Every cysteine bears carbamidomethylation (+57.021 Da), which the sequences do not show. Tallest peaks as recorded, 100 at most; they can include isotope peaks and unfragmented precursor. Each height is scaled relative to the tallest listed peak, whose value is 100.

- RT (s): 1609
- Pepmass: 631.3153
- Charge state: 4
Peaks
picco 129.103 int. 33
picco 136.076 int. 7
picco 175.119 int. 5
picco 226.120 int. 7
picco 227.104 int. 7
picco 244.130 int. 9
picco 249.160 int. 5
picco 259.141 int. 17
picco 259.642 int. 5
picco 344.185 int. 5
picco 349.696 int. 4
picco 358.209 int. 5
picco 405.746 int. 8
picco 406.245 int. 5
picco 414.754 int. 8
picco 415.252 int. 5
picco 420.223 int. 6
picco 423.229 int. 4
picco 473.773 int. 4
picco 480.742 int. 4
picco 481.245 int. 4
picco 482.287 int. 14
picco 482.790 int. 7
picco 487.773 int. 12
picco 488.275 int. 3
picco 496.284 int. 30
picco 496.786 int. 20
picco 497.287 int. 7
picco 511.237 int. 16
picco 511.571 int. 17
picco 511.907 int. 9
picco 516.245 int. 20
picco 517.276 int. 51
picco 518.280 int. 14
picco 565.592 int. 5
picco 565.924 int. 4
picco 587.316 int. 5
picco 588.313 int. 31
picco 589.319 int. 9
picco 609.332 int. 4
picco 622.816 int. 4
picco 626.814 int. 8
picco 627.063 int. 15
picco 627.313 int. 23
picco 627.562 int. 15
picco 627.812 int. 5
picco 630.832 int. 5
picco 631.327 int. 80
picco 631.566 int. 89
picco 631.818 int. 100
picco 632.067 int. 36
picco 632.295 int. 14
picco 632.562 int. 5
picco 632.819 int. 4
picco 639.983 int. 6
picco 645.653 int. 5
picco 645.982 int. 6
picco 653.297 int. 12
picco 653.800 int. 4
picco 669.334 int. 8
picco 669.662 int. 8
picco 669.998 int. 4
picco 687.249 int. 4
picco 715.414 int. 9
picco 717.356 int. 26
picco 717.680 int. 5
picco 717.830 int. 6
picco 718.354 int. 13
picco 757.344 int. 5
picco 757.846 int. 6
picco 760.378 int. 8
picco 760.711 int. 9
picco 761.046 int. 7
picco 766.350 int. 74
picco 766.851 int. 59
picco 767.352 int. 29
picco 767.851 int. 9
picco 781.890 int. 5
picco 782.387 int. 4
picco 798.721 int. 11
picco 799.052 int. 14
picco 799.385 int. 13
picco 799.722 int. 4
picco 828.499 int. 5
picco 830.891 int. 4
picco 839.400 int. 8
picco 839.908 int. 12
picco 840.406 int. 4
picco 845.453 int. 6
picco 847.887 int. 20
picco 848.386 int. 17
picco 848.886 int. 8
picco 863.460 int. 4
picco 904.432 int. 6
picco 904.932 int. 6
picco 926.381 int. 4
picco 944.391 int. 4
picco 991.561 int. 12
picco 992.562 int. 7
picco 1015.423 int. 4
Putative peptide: KDKASGKLYPESEEDKEAPTGSR - very high
PTMs: none; Molecular formula: C106H172N30O41; Precursor mass error: +1.0 ppm; Intensity explained: 67%; Taxon: Homo sapiens; Observed mass: 2521.232 Da
Peak identities:
* 175.12 = y1
* 420.22 = y4
* 517.28 = y5
* 259.14 = y5^2+
* 588.31 = y6
* 717.36 = y7
* 845.45 = y8
* 423.23 = y8^2+
* 480.74 = y9^2+
* 653.30 = y12^2+
* 717.83 = y13^2+
* 766.35 = y14^2+
* 511.24 = y14^3+
* 847.89 = y15^2+
* 565.59 = y15^3+
* 904.43 = y16^2+
* 645.98 = y17^3+
* 717.68 = y20^3+
* 760.38 = y21^3+
* 798.72 = y22^3+
* 244.13 = b2
* 587.32 = b6
* 715.41 = b7
* 358.21 = b7^2+
* 828.50 = b8
* 414.75 = b8^2+
* 991.56 = b9
* 496.28 = b9^2+
* 609.33 = b11^2+
* 781.89 = b14^2+
* 839.40 = b15^2+
* 645.65 = b17^3+
* 669.33 = b18^3+
* 757.34 = y14-H2O^2+
* 757.85 = y14-NH3^2+
* 226.12 = b2-H2O
* 227.10 = b2-NH3
* 349.70 = b7-NH3^2+
* 405.75 = b8-H2O^2+
* 487.77 = b9-NH3^2+
* 830.89 = b15-NH3^2+
* 626.81 = p-H2O^4+
* 627.06 = p-NH3^4+
* 687.25 = int(PESEED)
* 136.08 = imm(Y)
* 259.64 = y5^2+ isotope
* 406.25 = b8-H2O^2+ isotope
* 415.25 = b8^2+ isotope
* 481.25 = y9^2+ isotope
* 488.28 = b9-NH3^2+ isotope
* 496.79 = b9^2+ isotope
* 497.29 = b9^2+ 2nd isotope
* 511.57 = y14^3+ isotope
* 511.91 = y14^3+ 2nd isotope
* 518.28 = y5 isotope
* 565.92 = y15^3+ isotope
* 589.32 = y6 isotope
* 627.31 = p-NH3^4+ isotope
* 627.56 = p-NH3^4+ 2nd isotope
* 627.81 = p-NH3^4+ 3rd isotope
* 653.80 = y12^2+ isotope
* 669.66 = b18^3+ isotope
* 670.00 = b18^3+ 2nd isotope
* 718.35 = y7 isotope
* 760.71 = y21^3+ isotope
* 761.05 = y21^3+ 2nd isotope
* 766.85 = y14^2+ isotope
* 767.35 = y14^2+ 2nd isotope
* 767.85 = y14^2+ 3rd isotope
* 782.39 = b14^2+ isotope
* 799.05 = y22^3+ isotope
* 799.39 = y22^3+ 2nd isotope
* 799.72 = y22^3+ 3rd isotope
* 839.91 = b15^2+ isotope
* 840.41 = b15^2+ 2nd isotope
* 848.39 = y15^2+ isotope
* 848.89 = y15^2+ 2nd isotope
* 904.93 = y16^2+ isotope
* 992.56 = b9 isotope

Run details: The sample under study is from Homo sapiens. Digest: trypsin. Precursors were fragmented using HCD.